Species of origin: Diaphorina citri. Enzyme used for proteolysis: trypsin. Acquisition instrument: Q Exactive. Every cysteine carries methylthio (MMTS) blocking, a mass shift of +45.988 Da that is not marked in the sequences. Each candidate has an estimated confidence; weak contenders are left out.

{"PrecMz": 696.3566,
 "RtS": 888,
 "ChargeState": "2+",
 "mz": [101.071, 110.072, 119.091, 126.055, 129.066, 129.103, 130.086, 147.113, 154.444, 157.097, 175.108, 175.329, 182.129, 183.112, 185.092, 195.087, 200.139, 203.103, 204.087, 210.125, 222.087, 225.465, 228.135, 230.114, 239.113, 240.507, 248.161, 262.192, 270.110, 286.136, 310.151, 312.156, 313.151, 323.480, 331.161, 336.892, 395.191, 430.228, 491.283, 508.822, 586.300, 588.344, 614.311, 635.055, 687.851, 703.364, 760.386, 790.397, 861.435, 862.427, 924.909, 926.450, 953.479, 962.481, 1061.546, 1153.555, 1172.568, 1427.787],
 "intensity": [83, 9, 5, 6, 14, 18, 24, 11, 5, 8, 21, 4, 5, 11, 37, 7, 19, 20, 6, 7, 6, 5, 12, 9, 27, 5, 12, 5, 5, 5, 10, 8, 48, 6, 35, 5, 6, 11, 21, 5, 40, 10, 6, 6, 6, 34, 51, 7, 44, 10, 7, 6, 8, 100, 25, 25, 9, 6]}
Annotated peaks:
* 962.48 = y10
* 101.07 = Q immonium
* 760.39 = y8
* 313.15 = b3-18
* 861.44 = y9
* 586.30 = y12-18^2+
* 185.09 = b2-18
* 331.16 = b3
* 703.36 = y7
* 1061.55 = y11
* 130.09 = y1-17
* 491.28 = y5
* 175.11 = a2
* 203.10 = b2
* 200.14 = internal-QV-28
* 129.10 = y1-18
* 228.14 = internal-QV
* 248.16 = y2
* 430.23 = b4
* 147.11 = y1
* 230.11 = internal-TQ
* 614.31 = b6-18
* 270.11 = internal-GPD
Putative peptide: TTQVTTGPDGSVTK
Reliability: very high
Next best: -
Theoretical neutral mass: 1390.6940 Da | Matched intensity: 71% | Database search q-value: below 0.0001 | Source protein: Uncharacterized protein LOC103506617 (LOC103506617, A0A1S3CWK8) | Species: Diaphorina citri | Order taken from the database: P8-D9, G10-V12